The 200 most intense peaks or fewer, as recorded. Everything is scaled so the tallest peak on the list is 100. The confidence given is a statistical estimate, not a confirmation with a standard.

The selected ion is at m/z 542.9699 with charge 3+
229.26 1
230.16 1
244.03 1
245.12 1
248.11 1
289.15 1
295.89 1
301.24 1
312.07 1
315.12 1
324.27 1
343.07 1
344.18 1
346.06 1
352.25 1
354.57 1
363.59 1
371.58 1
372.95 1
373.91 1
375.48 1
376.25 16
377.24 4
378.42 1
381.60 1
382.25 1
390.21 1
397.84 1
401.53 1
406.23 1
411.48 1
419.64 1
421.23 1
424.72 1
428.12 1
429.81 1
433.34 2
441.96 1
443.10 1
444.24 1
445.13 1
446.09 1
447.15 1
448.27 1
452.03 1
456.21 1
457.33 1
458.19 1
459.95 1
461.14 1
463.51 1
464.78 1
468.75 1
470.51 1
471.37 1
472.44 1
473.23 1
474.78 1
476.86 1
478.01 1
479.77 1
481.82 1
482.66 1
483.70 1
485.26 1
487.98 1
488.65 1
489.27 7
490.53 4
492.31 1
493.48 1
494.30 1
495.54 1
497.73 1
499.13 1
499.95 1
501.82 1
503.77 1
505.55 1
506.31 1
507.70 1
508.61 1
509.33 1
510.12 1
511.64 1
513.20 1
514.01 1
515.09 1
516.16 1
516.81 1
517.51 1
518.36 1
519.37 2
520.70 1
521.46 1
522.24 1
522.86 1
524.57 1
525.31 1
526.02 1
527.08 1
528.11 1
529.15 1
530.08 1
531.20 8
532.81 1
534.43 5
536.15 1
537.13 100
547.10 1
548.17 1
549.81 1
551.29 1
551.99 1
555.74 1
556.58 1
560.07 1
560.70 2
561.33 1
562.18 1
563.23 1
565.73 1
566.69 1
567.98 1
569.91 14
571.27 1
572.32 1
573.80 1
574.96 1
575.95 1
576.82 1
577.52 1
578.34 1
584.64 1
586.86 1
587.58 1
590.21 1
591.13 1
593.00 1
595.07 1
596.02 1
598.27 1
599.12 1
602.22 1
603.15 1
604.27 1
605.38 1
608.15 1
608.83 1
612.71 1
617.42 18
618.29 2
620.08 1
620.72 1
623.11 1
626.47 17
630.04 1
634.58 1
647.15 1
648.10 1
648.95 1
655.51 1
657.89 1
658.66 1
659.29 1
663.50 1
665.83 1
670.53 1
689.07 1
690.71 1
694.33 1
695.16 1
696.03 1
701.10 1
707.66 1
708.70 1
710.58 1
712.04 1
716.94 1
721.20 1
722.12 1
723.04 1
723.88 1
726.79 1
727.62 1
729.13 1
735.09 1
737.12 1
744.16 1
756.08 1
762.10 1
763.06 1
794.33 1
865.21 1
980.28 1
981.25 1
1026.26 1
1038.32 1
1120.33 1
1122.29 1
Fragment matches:
m/z 376.25: y1
m/z 489.27: y2
m/z 569.91: b9²⁺
m/z 626.47: b10²⁺
m/z 617.42: b10-H2O²⁺
m/z 537.13: precursor-H2O³⁺
m/z 377.24: y1+i
Peptide: [+229.1629]-LFSC[+57.0215]GADGTLK[+229.1629]
Confidence: very likely, 90%
Other possibilities: n/a
Molecular formula: C66[13C]8H121N15[15N]2O21S
Calculated monoisotopic mass: 1625.8853 Da
Matched intensity: 71%
Protein match: DmX-like protein 2 (Dmxl2, Q8BPN8)
Taxon: Mus musculus
Order not fixed by the main ion series: L1-T9

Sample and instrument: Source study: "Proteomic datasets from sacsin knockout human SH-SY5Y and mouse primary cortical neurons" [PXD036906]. This sample is of Mus musculus origin. Cleaved with trypsin. Fragmentation method: CID. Low-resolution MS/MS; allow 0.5 m/z on fragment masses.